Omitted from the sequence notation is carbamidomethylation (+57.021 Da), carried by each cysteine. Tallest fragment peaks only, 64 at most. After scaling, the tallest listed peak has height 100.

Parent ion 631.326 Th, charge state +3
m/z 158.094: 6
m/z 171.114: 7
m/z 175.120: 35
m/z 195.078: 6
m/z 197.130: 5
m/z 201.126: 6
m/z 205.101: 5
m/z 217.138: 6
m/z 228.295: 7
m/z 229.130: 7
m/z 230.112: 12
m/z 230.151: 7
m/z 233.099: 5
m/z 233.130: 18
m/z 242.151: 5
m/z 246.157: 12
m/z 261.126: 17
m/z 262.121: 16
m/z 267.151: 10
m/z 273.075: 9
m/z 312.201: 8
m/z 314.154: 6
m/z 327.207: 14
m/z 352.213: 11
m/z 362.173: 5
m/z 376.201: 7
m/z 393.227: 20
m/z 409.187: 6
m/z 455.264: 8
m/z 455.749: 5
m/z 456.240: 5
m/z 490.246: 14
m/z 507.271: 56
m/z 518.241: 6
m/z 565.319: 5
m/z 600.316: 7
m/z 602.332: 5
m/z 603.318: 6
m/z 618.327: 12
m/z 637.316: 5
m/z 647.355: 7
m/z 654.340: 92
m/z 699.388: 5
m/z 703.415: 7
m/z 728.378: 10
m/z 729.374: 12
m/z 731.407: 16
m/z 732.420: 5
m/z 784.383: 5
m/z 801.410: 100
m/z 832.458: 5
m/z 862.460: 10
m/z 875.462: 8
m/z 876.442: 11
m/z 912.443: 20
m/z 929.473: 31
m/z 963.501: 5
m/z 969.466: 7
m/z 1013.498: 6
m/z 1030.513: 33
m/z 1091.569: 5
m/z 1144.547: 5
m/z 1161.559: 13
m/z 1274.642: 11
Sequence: YPTKQIMTQFFNFAR
ID confidence: secure
Modified residues: none; Theoretical neutral mass: 1890.9451 Da; Bonds covered: 12 of 14; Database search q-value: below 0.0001; Measured neutral mass: 1890.956 Da; Residues the ladder does not order: Y1-P2, K4-Q5
Fragment assignments:
m/z 158.094: 6 = y1-NH3
m/z 171.114: 7 = n/a
m/z 175.120: 35 = y1
m/z 195.078: 6 = n/a
m/z 197.130: 5 = n/a
m/z 201.126: 6 = n/a
m/z 205.101: 5 = int. MT-CO
m/z 217.138: 6 = n/a
m/z 228.295: 7 = n/a
m/z 229.130: 7 = y2-NH3
m/z 230.112: 12 = n/a
m/z 230.151: 7 = int. TK
m/z 233.099: 5 = int. MT
m/z 233.130: 18 = a2
m/z 242.151: 5 = int. QI
m/z 246.157: 12 = y2
m/z 261.126: 17 = b2
m/z 262.121: 16 = int. FN
m/z 267.151: 10 = n/a
m/z 273.075: 9 = n/a
m/z 312.201: 8 = n/a
m/z 314.154: 6 = n/a
m/z 327.207: 14 = int. PTK
m/z 352.213: 11 = n/a
m/z 362.173: 5 = b3
m/z 376.201: 7 = y3-NH3
m/z 393.227: 20 = y3
m/z 409.187: 6 = int. FFN
m/z 455.264: 8 = int. PTKQ
m/z 455.749: 5 = n/a
m/z 456.240: 5 = n/a
m/z 490.246: 14 = y4-NH3
m/z 507.271: 56 = y4
m/z 518.241: 6 = n/a
m/z 565.319: 5 = n/a
m/z 600.316: 7 = b5-H2O
m/z 602.332: 5 = n/a
m/z 603.318: 6 = n/a
m/z 618.327: 12 = b5
m/z 637.316: 5 = y5-NH3
m/z 647.355: 7 = n/a
m/z 654.340: 92 = y5
m/z 699.388: 5 = int. PTKQIM
m/z 703.415: 7 = a6
m/z 728.378: 10 = n/a
m/z 729.374: 12 = n/a
m/z 731.407: 16 = b6
m/z 732.420: 5 = n/a
m/z 784.383: 5 = y6-NH3
m/z 801.410: 100 = y6
m/z 832.458: 5 = n/a
m/z 862.460: 10 = b7
m/z 875.462: 8 = n/a
m/z 876.442: 11 = n/a
m/z 912.443: 20 = y7-NH3
m/z 929.473: 31 = y7
m/z 963.501: 5 = b8
m/z 969.466: 7 = n/a
m/z 1013.498: 6 = y8-NH3
m/z 1030.513: 33 = y8
m/z 1091.569: 5 = b9
m/z 1144.547: 5 = n/a
m/z 1161.559: 13 = y9
m/z 1274.642: 11 = y10

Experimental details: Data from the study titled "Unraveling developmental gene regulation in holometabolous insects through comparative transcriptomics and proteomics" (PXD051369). Species sampled: Bombyx mori. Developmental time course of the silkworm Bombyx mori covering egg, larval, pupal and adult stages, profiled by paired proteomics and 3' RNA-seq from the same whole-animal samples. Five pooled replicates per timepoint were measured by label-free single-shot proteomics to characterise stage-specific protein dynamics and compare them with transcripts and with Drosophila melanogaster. Sample details: material: whole animal; time: egg, freshly laid (white); stage: egg. Digested with trypsin. Fragmentation: HCD; instrument: Orbitrap Exploris 480.